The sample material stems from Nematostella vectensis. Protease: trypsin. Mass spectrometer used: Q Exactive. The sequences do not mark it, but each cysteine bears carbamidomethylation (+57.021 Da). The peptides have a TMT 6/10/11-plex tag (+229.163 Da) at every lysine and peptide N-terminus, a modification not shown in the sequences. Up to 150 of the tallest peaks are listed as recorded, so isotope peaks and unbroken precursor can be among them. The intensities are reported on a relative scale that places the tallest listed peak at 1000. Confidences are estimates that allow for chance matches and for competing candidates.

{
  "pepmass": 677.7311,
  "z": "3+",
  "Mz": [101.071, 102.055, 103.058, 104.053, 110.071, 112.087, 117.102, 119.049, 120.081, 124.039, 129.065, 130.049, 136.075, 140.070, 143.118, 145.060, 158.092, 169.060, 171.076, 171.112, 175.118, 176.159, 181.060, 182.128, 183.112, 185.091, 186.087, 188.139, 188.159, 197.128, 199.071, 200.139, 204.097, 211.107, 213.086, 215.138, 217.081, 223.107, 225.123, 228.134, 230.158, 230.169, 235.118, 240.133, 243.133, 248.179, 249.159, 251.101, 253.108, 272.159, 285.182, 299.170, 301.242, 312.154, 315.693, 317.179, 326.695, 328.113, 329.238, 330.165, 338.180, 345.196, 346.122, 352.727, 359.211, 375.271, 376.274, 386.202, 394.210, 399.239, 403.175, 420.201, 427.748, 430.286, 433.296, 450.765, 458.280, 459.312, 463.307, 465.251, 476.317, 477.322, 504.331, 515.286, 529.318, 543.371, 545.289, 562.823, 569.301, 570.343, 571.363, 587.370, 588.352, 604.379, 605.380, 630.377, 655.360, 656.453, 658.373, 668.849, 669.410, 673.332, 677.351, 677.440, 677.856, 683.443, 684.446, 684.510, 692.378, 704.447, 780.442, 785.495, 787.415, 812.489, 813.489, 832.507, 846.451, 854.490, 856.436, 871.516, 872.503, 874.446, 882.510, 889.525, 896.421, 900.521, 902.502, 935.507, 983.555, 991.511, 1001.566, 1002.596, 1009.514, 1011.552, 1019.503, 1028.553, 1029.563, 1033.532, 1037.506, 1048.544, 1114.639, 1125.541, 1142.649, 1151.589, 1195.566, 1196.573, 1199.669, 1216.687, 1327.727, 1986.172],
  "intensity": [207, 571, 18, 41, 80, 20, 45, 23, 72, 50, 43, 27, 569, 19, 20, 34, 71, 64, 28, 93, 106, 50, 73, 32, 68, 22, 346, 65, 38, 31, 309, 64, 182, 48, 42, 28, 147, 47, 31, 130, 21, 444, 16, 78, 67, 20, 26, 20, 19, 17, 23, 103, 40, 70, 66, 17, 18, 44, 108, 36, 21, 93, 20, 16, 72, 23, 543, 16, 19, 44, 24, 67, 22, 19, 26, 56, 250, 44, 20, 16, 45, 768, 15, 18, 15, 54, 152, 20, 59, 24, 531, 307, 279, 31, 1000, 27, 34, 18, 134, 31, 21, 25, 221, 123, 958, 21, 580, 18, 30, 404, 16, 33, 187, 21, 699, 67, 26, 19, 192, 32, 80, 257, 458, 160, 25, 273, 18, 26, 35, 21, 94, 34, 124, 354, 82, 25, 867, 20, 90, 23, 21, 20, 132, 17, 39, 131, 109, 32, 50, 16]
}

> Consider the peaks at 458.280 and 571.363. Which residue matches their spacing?
The two peaks differ by 113.083; this matches leucine or isoleucine (L/I), residue mass 113.084.

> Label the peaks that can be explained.
376.274 [y(1)], 477.322 [y(2)], 605.380 [y(3)], 704.447 [y(4)], 352.727 [y(4)²⁺], 832.507 [y(5)], 889.525 [y(6)], 329.238 [b(1)], 458.280 [b(2)], 571.363 [b(3)], 684.446 [b(4)], 813.489 [b(5)], 900.521 [b(6)], 1029.563 [b(7)], 1142.649 [b(8)], 1199.669 [b(9)], 1327.727 [b(10)], 459.312 [y(2)-H2O], 230.158 [y(2)-H2O²⁺], 587.370 [y(3)-H2O], 588.352 [y(3)-NH3], 871.516 [y(6)-H2O], 872.503 [y(6)-NH3], 882.510 [b(6)-H2O], 1011.552 [b(7)-H2O], 301.242 [a(1)], 430.286 [a(2)], 543.371 [a(3)], 656.453 [a(4)], 785.495 [a(5)], 1001.566 [a(7)], 143.118 [int(LG-CO)], 158.092 [int(GQ-CO)], 171.112 [int(LG)], 186.087 [int(GQ)], 199.071 [int(ES-H2O)], 200.139 [int(QV-CO)], 215.138 [int(EI-CO)], 217.081 [int(ES)], 225.123 [int(EI-H2O)], 228.134 [int(QV)], 243.133 [int(EI)], 299.170 [int(LGQ)], 312.154 [int(LES-H2O)], 328.113 [int(ESE-H2O)], 330.165 [int(LES)], 346.122 [int(ESE)], 101.071 [immonium Q], 102.055 [immonium E], 230.169 [cleaved tag], 103.058 [immonium E+i]

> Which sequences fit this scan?
#1 VEILESELGQVQTK: very high

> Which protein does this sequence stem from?
G-protein coupled receptors family 1 profile domain-containing protein (NEMVEDRAFT_v1g221088, A7T1W3), residues 642 to 655.

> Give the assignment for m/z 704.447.
The ion y(4) gives the peak at m/z 704.447; it corresponds to the last 4 residues (VQTK), charge 1+.

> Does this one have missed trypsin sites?
Missed sites: 0.

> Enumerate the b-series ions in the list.
b1, b2, b3, b4, b5, b6, b7, b8, b9 and b10.